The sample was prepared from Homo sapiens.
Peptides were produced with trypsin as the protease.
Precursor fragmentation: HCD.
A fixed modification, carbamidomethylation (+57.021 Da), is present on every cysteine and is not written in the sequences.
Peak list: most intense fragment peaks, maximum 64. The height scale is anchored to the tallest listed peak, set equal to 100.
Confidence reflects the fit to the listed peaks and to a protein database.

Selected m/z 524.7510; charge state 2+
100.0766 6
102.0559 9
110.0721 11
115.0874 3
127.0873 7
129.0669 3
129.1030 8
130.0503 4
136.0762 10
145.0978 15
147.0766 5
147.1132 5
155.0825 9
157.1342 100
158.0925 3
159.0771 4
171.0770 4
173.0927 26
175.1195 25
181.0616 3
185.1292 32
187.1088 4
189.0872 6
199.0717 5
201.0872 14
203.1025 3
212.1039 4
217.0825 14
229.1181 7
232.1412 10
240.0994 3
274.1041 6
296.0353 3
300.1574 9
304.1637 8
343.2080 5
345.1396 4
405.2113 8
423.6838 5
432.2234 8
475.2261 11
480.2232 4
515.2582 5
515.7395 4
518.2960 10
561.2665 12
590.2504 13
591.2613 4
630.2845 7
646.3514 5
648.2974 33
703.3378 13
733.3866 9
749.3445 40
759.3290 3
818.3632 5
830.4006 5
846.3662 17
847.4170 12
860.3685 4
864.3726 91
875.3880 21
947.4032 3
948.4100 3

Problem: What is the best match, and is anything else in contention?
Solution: ALDTSEQER [secure]

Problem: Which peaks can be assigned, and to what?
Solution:
102.06: imm E
157.13: a2
158.09: y1-NH3
171.08: int(TS-H2O)
175.12: y1
185.13: b2
189.09: int(TS)
199.07: int(DT-H2O)
217.08: int(DT)
229.12: int(LD)
300.16: b3
304.16: y2
345.14: int(SEQ)
423.68: y7-H2O++
432.22: y3
480.22: y8-H2O++
561.27: y4
630.28: y5-H2O
648.30: y5
749.34: y6
846.37: y7-H2O
864.37: y7

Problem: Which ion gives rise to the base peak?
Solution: That peak, m/z 157.1342, is a2: the first 2 residues (AL), charge 1+, minus CO.

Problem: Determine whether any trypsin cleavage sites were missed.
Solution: Missed sites: 0.